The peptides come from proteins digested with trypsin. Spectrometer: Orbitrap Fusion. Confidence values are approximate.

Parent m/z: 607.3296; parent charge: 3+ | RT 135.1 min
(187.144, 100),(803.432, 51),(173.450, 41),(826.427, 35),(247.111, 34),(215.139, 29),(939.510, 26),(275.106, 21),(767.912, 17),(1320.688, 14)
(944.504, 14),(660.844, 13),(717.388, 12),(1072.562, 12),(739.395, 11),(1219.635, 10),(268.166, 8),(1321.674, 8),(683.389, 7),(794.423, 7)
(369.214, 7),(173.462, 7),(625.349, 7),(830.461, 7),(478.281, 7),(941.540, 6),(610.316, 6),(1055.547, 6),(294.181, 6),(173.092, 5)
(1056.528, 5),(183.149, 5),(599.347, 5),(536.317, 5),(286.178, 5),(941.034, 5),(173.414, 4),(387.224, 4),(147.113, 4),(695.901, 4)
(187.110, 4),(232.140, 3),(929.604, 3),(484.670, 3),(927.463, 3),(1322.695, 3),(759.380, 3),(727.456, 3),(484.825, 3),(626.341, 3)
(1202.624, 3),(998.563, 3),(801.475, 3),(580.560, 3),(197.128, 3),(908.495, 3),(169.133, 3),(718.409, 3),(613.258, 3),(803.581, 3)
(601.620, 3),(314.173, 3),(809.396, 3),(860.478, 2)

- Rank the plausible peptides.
  TLATITFQNFFNKFK, 0.99

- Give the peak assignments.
  147.113 y1
294.181 y2
536.317 y4
683.389 y5
830.461 y6
944.504 y7
1072.562 y8
1219.635 y9
610.316 y9++
1320.688 y10
660.844 y10++
717.388 y11++
767.912 y12++
803.432 y13++
215.139 b2
286.178 b3
387.224 b4
927.463 y7-NH3
1055.547 y8-NH3
1202.624 y9-NH3
794.423 y13-H2O++
197.128 b2-H2O
268.166 b3-H2O
369.214 b4-H2O
187.144 a2
173.092 AT internal

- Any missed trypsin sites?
  Cleavage did not occur after K13; the total is 1.

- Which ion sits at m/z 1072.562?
  At m/z 1072.562: y8, corresponding to the last 8 residues (QNFFNKFK), charge 1+.